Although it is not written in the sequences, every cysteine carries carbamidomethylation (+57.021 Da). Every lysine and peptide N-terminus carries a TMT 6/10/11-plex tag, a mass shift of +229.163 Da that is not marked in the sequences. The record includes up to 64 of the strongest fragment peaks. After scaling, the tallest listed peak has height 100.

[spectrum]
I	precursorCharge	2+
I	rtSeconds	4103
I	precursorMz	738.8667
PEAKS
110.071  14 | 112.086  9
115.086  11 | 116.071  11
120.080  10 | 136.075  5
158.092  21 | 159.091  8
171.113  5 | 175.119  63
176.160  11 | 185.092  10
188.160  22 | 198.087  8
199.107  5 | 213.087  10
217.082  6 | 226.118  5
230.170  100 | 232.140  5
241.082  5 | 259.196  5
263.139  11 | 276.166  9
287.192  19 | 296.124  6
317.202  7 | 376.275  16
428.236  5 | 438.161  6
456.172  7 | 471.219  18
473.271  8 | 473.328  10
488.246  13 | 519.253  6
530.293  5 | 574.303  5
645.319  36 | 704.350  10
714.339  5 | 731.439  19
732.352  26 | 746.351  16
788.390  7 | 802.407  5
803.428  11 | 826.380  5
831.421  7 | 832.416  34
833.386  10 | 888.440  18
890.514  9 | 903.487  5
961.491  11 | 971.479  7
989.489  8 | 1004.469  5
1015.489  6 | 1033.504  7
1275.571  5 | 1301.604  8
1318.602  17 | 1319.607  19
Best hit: GWGDSVGTPSER [99%]
Modified residues: only the fixed ones | Precursor mass error: -1.3 ppm | Explained intensity: 53% | Protein match: Lysophosphatidylserine lipase ABHD12 (ABHD12, Q8N2K0) | Residues: 207-218 | Observed mass: 1475.719 Da | Order not shown by the fragments: P9-E11
Fragment ions: whole tag 230.170, y1 175.119, b4 645.319, y8 832.416, b5 732.352, y1-NH3 158.092, b1 287.192, b7 888.440, y4-NH3 471.219, y4 488.246, a8 961.491, a6 803.428, immonium R-NH3 112.086, b2 473.271, b8 989.489, immonium W 159.091, b6 831.421, b8-H2O 971.479, a1 259.196, b3 530.293, y10 1004.469, b5-H2O 714.339
Probable second peptide in the scan: SQEGDSISVIGR (2+), giving y2 232.140, b3 574.303, y7 731.439, b5 746.351, b6 833.386, y9 903.487, b8 1033.504

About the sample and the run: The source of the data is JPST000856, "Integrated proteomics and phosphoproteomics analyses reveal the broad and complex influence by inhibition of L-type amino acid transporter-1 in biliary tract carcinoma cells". Species sampled: Homo sapiens. Experimental condition: strain: KKU-100; material: biliary tract cancer cells; extract: whole proteome. Proteins were cut into peptides with trypsin. What were the spectra measured on? Q Exactive.